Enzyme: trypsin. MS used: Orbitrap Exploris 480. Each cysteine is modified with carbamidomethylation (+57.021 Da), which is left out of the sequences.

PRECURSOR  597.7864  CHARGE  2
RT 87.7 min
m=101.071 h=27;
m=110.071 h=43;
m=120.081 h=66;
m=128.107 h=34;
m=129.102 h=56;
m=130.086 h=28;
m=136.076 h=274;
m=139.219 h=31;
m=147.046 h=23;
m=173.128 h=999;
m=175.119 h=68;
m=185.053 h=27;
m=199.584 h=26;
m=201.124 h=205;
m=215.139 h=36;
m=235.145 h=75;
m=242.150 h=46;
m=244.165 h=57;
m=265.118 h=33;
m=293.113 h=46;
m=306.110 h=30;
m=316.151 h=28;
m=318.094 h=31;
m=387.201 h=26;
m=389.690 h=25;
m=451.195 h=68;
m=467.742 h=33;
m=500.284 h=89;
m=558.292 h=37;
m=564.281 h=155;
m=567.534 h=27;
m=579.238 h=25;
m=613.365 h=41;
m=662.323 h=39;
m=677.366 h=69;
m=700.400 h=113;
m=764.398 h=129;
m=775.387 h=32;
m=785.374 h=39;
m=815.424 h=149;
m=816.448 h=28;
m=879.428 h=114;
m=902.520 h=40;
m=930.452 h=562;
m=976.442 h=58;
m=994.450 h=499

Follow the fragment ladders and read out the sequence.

From precursor m/z 597.7864 and charge 2+, the neutral mass comes to 1193.558 Da.

With water plus a proton (19.018) as the starting point, the y ladder from the C-terminus reads:
y1 175.119: +156.101 = R
y3 451.195: +276.076 = a gap (could be E + M(+15.99), in either order)
y4 564.281: +113.086 = L/I
y5 677.366: +113.085 = L/I
y6 764.398: +87.032 = S
y7 879.428: +115.030 = D
y8 994.450: +115.022 = D
Gap from the last y ion to MH+: 200.12 = a gap (could be L/I + S, or T + V, in either order)

b-ion ladder, read starting at the N-terminus, from a single proton (1.007):
b2 201.124: +200.117 = a gap (could be L/I + S, or T + V, in either order)
b3 316.151: +115.027 = D

Combined: [200.117 Da]DDSLL[276.076 Da]R. These steps give only the mass of each gap. Each L may be isoleucine.

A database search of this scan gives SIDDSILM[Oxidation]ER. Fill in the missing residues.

200.117 Da is SI, whose residues add up to 200.116.
276.076 Da is M[Oxidation]E, whose residues add up to 276.078.
Total: 1193.560 Da calculated, 1193.558 Da from the precursor.

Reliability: 0.99
Annotated peaks: y(1)+ (175.119); y(3)+ (451.195); y(4)+ (564.281); y(5)+ (677.366); y(6)+ (764.398); y(7)+ (879.428); y(8)+ (994.450); b(2)+ (201.124); b(3)+ (316.151); y(3)-CH4SO+ (387.201); y(4)-CH4SO+ (500.284); y(5)-CH4SO+ (613.365); y(6)-CH4SO+ (700.400); y(7)-CH4SO+ (815.424); y(8)-CH4SO+ (930.452); y(8)-H2O+ (976.442); a(2)+ (173.128); int. DDS (318.094)